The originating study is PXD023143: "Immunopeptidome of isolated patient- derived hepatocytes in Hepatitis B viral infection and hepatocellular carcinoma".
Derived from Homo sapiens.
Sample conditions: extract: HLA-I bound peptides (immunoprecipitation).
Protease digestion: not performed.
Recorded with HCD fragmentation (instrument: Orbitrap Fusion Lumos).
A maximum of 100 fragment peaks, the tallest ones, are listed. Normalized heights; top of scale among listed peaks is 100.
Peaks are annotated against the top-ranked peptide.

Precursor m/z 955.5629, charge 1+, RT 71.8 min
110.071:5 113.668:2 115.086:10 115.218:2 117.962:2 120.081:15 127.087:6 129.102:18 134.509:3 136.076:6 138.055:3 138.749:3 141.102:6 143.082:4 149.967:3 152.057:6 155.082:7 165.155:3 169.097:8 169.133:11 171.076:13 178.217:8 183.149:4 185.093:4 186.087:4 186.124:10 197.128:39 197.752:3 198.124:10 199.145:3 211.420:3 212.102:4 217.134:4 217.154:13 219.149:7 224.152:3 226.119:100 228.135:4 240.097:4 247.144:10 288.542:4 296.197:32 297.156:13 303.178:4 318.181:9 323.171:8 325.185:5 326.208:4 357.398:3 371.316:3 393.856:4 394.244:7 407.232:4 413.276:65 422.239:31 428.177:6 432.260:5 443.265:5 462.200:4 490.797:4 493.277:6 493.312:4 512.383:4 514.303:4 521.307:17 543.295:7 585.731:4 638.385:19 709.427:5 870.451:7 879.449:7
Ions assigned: y2 +VV at 217.154, y4 +PV at 413.276, y6 +PQ at 638.385, y7 +A at 709.427, b2 +FV at 247.144, b3 +A at 318.181, b5 +PQ at 543.295, y2-18 at 199.145, a2 at 219.149, internal PVV at 296.197, internal APQ at 297.156, internal PQP at 323.171, internal QPV at 325.185, internal PQPV at 422.239, internal PQPVV at 521.307, immonium F at 120.081
Call: FVAPQPVVV
Probability: 0.98
PTMs: none
Molecular formula: C47H74N10O11
Theoretical neutral mass: 954.5539 Da
Precursor error: +1.9 ppm
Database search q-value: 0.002
Species: Homo sapiens